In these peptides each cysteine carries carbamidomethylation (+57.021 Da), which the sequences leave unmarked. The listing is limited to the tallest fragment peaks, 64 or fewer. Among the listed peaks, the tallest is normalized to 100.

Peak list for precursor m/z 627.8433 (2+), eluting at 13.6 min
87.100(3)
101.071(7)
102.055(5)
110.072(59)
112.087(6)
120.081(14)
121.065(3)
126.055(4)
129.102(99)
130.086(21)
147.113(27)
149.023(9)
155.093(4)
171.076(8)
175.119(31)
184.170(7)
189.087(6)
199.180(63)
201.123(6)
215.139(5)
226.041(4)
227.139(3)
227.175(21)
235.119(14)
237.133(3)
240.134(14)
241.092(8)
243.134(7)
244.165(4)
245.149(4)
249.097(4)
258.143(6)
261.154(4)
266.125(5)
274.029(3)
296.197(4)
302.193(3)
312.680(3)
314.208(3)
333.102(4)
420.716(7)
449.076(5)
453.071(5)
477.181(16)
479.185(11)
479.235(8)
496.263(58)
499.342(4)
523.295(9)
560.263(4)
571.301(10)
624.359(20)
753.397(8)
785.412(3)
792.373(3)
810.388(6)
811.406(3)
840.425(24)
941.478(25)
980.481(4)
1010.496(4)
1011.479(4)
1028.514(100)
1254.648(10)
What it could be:
* ILSTSEKPHSR (confident)
Calculated monoisotopic mass: 1253.6728 Da
Error: -0.6 ppm
Intensity explained: 60%
Cleavages seen: 8 of 10
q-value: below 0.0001
Organism: Schistosoma mansoni
Neutral mass: 1253.672 Da
Peak labels: 102.06 E immonium, 110.07 H immonium, 112.09 R-NH3 immonium, 171.08 internal-ST-H2O, 175.12 y1, 189.09 internal-ST, 199.18 a2, 201.12 internal-LS, 227.18 b2, 235.12 internal-PH, 240.13 internal-EK-H2O, 258.14 internal-EK, 296.20 b3-H2O, 312.68 y5^2, 314.21 b3, 420.72 y7^2, 479.24 y4-NH3, 496.26 y4, 571.30 y10^2, 624.36 y5, 753.40 y6, 840.43 y7, 941.48 y8, 1010.50 y9-H2O, 1011.48 y9-NH3, 1028.51 y9

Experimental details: Sample source (organism): Schistosoma mansoni. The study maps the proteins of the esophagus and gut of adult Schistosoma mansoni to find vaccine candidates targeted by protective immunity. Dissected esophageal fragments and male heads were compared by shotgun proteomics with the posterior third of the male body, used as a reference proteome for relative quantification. Sample conditions: material: male head; time: adult, 45 days after mouse infection; sex: male. The enzyme used for digestion was trypsin.